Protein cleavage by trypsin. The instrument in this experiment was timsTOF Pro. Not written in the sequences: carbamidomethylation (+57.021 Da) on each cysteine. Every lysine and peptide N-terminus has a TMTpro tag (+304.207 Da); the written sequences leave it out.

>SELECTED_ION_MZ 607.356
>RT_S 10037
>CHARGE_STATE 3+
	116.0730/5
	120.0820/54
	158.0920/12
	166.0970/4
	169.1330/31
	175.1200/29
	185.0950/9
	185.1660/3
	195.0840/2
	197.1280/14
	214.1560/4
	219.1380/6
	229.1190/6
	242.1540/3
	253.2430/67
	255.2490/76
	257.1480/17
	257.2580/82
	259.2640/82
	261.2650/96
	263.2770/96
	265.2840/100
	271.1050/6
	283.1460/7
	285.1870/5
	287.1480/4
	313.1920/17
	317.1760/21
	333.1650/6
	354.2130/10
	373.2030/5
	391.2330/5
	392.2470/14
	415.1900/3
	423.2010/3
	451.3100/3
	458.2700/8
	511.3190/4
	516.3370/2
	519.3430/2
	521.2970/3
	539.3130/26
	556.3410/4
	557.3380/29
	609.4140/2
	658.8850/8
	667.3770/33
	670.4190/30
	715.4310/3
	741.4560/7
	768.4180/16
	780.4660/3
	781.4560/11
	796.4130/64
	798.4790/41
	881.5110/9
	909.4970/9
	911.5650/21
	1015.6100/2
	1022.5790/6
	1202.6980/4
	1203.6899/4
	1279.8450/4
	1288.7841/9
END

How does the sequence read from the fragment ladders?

The 3+ precursor at m/z 607.356 corresponds to a neutral mass of 1819.046 Da.

The y ions, taken from the C-terminus, build up from water plus a proton (19.018):
y1 175.1200: +156.1022 = R
y 458.2700: +283.1500 = a gap (could be P + W, in either order)
y 557.3380: +99.0680 = V
y 670.4190: +113.0810 = L/I
y 798.4790: +128.0600 = Q
y 911.5650: +113.0860 = L/I
End of the y ladder to MH+: 908.49 = a gap, not read here

Beginning at a proton (1.007), read the b ions from the N-terminus:
b1 392.2470: +391.2397 = S with the terminal +304.21
b2 539.3130: +147.0660 = F
b3 667.3770: +128.0640 = Q
b4 796.4130: +129.0360 = E
b5 909.4970: +113.0840 = L/I
b6 1022.5790: +113.0820 = L/I

Reading, N- to C-terminus: SFQELLQLV<283.1500>R (unresolved stretches are given as masses). I and L are not distinguished.

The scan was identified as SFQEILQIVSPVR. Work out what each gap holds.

283.1500: SPV, 283.153 by calculation
Total: 1819.053 Da calculated, 1819.046 Da from the precursor.

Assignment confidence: near certain, 99%
Annotated peaks:
120.0820,Imm-F
158.0920,y_1-NH3
175.1200,y_1
354.2130,y_3-NH3
391.2330,y_7-NH3^2
392.2470,b_1
458.2700,y_4
511.3190,a_2
521.2970,b_2-H2O
539.3130,b_2
557.3380,y_5
667.3770,b_3
670.4190,y_6
768.4180,a_4
780.4660,y_7-H2O
781.4560,y_7-NH3
796.4130,b_4
798.4790,y_7
909.4970,b_5
911.5650,y_8
1022.5790,b_6